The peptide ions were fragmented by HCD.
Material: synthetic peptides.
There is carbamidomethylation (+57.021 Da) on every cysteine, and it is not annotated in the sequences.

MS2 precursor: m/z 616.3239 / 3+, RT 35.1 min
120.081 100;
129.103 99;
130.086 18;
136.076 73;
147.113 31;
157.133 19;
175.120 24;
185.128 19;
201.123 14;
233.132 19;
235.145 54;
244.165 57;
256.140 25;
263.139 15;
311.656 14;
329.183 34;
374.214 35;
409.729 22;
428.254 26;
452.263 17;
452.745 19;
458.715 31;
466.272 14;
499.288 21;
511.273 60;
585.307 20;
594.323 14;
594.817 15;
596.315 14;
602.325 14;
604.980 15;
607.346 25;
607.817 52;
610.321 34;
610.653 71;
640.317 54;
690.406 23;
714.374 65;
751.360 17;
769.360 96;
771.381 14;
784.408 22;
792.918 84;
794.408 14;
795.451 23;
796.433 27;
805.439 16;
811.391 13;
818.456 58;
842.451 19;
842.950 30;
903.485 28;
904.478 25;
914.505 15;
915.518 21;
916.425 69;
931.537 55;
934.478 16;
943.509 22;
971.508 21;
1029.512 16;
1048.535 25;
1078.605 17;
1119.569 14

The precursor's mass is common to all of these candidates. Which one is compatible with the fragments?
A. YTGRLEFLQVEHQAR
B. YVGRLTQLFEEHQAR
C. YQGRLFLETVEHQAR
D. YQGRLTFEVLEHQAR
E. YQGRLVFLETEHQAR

B.

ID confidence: 0.99
Fragment assignments: 175.120 = y1 +R; 374.214 = y3 +QA; 511.273 = y4 +H; 256.140 = y4^2; 640.317 = y5 +E; 769.360 = y6 +E; 916.425 = y7 +F; 458.715 = y7^2; 1029.512 = y8 +L; 792.918 = y13^2; 842.451 = y14^2 +V; 263.139 = b2 +YV; 818.456 = b7; 409.729 = b7^2; 931.537 = b8 +L; 466.272 = b8^2; 1078.605 = b9 +F; 311.656 = y5-H2O^2; 784.408 = y13-NH3^2; 914.505 = b8-NH3; 235.145 = a2; 610.321 = parent-H2O^3; 610.653 = parent-NH3^3; 120.081 = imm(F); 136.076 = imm(Y); 842.950 = y14^2+i